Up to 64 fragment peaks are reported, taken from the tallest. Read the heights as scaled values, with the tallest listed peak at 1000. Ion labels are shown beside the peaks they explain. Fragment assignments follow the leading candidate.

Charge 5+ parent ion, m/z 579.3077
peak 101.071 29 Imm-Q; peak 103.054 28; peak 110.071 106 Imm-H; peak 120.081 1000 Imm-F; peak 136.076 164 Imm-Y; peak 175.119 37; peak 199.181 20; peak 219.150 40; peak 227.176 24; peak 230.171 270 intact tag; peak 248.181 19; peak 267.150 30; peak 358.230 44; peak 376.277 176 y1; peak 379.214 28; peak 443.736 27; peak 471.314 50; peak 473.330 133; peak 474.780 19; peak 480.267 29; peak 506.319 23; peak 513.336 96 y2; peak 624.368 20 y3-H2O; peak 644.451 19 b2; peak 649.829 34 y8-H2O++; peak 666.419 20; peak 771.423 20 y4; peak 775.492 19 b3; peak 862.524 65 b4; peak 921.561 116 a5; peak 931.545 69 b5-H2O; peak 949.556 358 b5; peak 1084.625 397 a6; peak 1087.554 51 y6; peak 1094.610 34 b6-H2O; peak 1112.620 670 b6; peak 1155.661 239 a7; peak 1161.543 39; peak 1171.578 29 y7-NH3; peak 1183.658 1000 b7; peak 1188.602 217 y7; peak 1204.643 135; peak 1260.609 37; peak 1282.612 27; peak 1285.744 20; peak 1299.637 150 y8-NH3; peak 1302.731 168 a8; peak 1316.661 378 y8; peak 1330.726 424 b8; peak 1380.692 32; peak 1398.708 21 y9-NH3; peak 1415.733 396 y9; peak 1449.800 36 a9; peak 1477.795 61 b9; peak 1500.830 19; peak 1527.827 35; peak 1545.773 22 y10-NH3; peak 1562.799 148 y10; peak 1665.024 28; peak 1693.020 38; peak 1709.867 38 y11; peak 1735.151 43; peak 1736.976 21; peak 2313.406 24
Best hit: [TMT6plex]-GK[TMT6plex]MSSYAFFVQTC[Carbamidomethyl]REEHK[TMT6plex], almost certain, 99%
PTMs: a TMT 6/10/11-plex tag on the N-terminus, a TMT 6/10/11-plex tag on K2, carbamidomethylation on C13 and a TMT 6/10/11-plex tag on K18
Formula: C120[13C]12H205N30[15N]3O35S2
Calculated monoisotopic mass: 2891.5031 Da
Mass error: -0.3 ppm
Backbone bonds with an ion: 14 of 17
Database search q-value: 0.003
Precursor neutral mass: 2891.502 Da
Order not shown by the fragments: G1-K2, C13-R14

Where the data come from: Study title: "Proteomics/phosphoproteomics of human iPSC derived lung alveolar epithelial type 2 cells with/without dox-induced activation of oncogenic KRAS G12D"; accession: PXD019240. The sample was sourced from Homo sapiens. The sample: strain: iPSC line with NKX2-1 GFP and SFTPC tdTomato reporters; material: iPSC-derived alveolar epithelial type 2 cells; genotype: doxycycline-inducible KRAS G12D in AAVS1; extract: whole proteome; tmt mix: doxycycline vs vehicle. Cleavage enzyme: trypsin. Tandem mass spectra were obtained on Q Exactive HF-X. The software merged each recognised isotope cluster into one peak at charge 1.